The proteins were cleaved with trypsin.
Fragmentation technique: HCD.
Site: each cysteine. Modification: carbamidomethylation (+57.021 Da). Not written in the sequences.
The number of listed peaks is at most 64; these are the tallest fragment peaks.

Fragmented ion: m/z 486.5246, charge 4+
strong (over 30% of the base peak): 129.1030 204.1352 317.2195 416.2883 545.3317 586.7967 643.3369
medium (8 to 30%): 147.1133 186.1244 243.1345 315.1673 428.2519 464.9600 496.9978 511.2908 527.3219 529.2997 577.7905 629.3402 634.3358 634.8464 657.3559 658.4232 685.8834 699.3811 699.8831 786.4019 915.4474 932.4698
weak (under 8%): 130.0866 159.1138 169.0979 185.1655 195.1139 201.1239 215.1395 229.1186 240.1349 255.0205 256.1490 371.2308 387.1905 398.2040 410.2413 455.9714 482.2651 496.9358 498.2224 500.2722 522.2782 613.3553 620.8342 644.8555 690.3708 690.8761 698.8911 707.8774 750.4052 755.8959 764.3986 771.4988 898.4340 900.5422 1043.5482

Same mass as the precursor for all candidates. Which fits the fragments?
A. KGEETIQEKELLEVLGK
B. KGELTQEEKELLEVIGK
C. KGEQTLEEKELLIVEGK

B fits best. Matching b and y ions: 19 for A, 21 for B and 16 for C.

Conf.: firm, 99%
Peak labels:
* 129.1030 = y1-18
* 130.0866 = y1-17
* 147.1133 = y1
* 159.1138 = y3^2
* 169.0979 = b2-17
* 186.1244 = b2
* 201.1239 = internal-EV-28
* 204.1352 = y2
* 215.1395 = internal-LT
* 229.1186 = internal-EV
* 243.1345 = internal-EL
* 256.1490 = b5-18^2
* 315.1673 = b3
* 317.2195 = y3
* 371.2308 = internal-KEL
* 387.1905 = internal-EEK
* 410.2413 = b4-18
* 416.2883 = y4
* 428.2519 = b4
* 482.2651 = p-17^4
* 500.2722 = internal-EKEL
* 511.2908 = b5-18
* 522.2782 = b9^2
* 527.3219 = y5-18
* 529.2997 = b5
* 545.3317 = y5
* 577.7905 = b10-18^2
* 586.7967 = b10^2
* 634.3358 = b11-18^2
* 643.3369 = b11^2
* 657.3559 = b6
* 690.8761 = b12-18^2
* 698.8911 = y12-18^2
* 699.3811 = y12-17^2
* 699.8831 = b12^2
* 764.3986 = b13^2
* 771.4988 = y7
* 786.4019 = b7
* 900.5422 = y8
* 915.4474 = b8
* 1043.5482 = b9